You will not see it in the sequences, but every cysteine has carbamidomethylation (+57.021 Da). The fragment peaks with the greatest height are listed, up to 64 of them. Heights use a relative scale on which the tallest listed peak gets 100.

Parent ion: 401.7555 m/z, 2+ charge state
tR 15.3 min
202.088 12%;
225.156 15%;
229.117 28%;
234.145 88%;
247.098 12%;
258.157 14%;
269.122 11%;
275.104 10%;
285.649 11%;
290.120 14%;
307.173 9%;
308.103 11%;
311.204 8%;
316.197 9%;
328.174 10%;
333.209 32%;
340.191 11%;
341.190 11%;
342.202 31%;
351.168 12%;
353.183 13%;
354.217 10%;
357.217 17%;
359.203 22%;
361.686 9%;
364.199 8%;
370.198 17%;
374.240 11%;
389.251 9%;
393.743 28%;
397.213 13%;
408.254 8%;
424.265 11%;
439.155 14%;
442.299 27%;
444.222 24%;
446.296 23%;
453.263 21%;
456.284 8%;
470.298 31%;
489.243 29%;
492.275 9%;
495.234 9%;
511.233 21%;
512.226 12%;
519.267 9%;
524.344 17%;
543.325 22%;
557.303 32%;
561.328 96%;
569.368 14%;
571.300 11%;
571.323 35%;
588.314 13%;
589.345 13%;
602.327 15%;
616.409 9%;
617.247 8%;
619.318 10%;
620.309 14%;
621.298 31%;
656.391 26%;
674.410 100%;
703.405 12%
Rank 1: KLDLVSK
Confidence: 0.99
Runners-up: none
Modified residues: none; Monoisotopic mass: 801.4960 Da; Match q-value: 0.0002; Protein match: GTP pyrophosphokinase rsh (rsh, Q57E90); Position in protein: 105-111; Observed mass: 801.496 Da
Ion assignments: 234.145 (y2) | 333.209 (y3) | 446.296 (y4) | 561.328 (y5) | 674.410 (y6) | 357.217 (b3) | 470.298 (b4) | 569.368 (b5) | 656.391 (b6) | 225.156 (b2-NH3) | 340.191 (b3-NH3) | 453.263 (b4-NH3) | 342.202 (internal-LDL)

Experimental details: Sample origin: Brucella abortus. Sample conditions: material: cell lysate; extract: Strep-tag affinity pull-down of MpcA (MagStrep XT beads). The proteins underwent trypsin digestion. Acquisition was done on timsTOF Pro.